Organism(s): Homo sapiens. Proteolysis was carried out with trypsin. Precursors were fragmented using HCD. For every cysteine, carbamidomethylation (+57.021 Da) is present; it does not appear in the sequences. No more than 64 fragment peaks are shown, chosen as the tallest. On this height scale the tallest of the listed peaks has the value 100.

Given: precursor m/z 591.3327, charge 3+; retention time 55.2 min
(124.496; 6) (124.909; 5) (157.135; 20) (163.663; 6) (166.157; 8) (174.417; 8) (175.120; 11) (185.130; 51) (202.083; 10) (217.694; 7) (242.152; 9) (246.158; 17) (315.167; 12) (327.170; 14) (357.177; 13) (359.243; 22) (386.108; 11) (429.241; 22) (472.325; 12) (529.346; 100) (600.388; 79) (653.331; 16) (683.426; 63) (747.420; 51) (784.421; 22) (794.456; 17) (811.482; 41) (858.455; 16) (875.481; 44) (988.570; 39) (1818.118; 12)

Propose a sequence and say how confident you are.
IAEGVNSLLQM(ox)AGLLAR
Confidence in the match: 0.99
Alternatives: n/a

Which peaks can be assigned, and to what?
175.12 [y1+]; 246.16 [y2+]; 359.24 [y3+]; 472.33 [y4+]; 529.35 [y5+]; 600.39 [y6+]; 747.42 [y7+]; 875.48 [y8+]; 988.57 [y9+]; 185.13 [b2+]; 784.42 [b8+]; 683.43 [y7-CH4SO+]; 811.48 [y8-CH4SO+]; 858.46 [y8-NH3+]; 653.33 [b7-H2O+]; 157.14 [a2+]; 202.08 [internal NS]; 242.15 [internal LQ]; 315.17 [internal NSL]; 357.18 [internal AEGV]

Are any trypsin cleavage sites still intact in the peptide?
The peptide contains none.